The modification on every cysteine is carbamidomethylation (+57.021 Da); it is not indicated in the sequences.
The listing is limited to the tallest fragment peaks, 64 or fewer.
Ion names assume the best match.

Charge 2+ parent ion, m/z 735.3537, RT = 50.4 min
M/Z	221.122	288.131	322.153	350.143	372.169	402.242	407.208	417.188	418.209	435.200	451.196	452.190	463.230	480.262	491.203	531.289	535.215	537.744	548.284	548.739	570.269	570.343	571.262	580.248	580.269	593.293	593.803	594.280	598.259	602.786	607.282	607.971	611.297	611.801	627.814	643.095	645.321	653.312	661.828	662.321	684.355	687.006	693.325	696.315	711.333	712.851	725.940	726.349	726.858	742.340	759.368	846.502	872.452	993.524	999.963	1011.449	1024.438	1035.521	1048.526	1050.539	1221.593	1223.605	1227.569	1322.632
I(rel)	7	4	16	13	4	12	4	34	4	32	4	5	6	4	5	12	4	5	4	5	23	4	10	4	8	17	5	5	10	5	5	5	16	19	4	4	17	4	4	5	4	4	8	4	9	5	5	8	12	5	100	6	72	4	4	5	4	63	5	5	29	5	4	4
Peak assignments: {"402.24": "y3", "531.29": "y4", "645.32": "y5", "759.37": "y6", "872.45": "y7", "1035.52": "y8", "1221.59": "y9", "611.30": "y9++", "1322.63": "y10", "661.83": "y10++", "435.20": "b3", "598.26": "b4", "711.33": "b5", "742.34": "y6-NH3", "602.79": "y9-NH3++", "653.31": "y10-NH3++", "417.19": "b3-H2O", "580.25": "b4-H2O", "693.33": "b5-H2O", "221.12": "a2", "407.21": "a3", "570.27": "a4", "726.35": "precursor-H2O++", "726.86": "precursor-NH3++", "288.13": "TW internal", "451.20": "TWY internal", "463.23": "WYI internal", "611.80": "y9++ 13C"}
Interpretation: FTWYINNEQVR (prob. 0.99)
Chemical formula: C68H96N18O19 | Matched intensity: 72% | Specificity: one end was not made by the enzyme

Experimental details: This one is from Homo sapiens. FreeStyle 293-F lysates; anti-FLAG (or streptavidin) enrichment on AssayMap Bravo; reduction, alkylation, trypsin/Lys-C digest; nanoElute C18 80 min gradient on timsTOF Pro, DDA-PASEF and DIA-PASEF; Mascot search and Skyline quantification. Conditions of this sample: strain: FreeStyle 293-F; material: cells; treatment: GIP (1-42); dose: 1 µM; time: 10 min. Cleaved with trypsin.